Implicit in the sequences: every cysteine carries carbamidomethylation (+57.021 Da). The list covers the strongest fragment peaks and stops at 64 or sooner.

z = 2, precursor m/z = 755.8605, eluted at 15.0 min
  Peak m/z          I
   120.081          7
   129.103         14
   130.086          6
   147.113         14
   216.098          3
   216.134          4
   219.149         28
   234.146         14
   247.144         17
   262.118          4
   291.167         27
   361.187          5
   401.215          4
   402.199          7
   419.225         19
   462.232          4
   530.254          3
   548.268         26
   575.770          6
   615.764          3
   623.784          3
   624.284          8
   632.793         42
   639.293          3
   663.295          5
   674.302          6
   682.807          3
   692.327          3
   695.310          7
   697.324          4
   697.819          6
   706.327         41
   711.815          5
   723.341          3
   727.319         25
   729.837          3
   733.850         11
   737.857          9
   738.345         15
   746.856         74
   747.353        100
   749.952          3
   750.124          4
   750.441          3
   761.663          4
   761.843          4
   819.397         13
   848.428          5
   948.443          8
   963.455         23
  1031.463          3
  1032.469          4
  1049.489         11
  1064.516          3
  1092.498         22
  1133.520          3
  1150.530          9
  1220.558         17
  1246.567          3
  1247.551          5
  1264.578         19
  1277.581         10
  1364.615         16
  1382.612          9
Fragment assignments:
mz,ion
147.113,y1 +K
234.146,y2 +S
291.167,y3 +G
419.225,y4 +Q
548.268,y5 +E
663.295,y6 +D
819.397,y7 +R
948.443,y8 +E
1049.489,y9 +T
1150.530,y10 +T
575.770,y10++
1264.578,y11 +N
632.793,y11++
706.327,y12++ +F
247.144,b2 +VF
361.187,b3 +N
462.232,b4 +T
692.327,b6 +TE
848.428,b7 +R
963.455,b8 +D
1092.498,b9 +E
1220.558,b10 +Q
1277.581,b11 +G
639.293,b11++
1364.615,b12 +S
682.807,b12++
129.103,y1-H2O
130.086,y1-NH3
216.134,y2-H2O
401.215,y4-H2O
402.199,y4-NH3
530.254,y5-H2O
1032.469,y9-NH3
1246.567,y11-H2O
1247.551,y11-NH3
623.784,y11-H2O++
624.284,y11-NH3++
697.324,y12-H2O++
697.819,y12-NH3++
219.149,a2
746.856,p-H2O++
747.353,p-NH3++
216.098,internal-NT
262.118,internal-FN
120.081,imm F
Assignment: VFNTTERDEQGSK, 0.99
Precursor error: +0.3 ppm
Matched intensity: 84%
Observed mass: 1509.706 Da

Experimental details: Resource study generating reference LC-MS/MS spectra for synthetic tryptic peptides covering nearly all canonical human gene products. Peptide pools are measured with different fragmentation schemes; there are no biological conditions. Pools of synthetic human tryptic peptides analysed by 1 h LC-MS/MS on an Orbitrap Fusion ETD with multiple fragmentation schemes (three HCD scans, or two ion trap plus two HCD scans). Sample details: run type: standard. Fragmentation = HCD. The sample consists of synthetic peptides.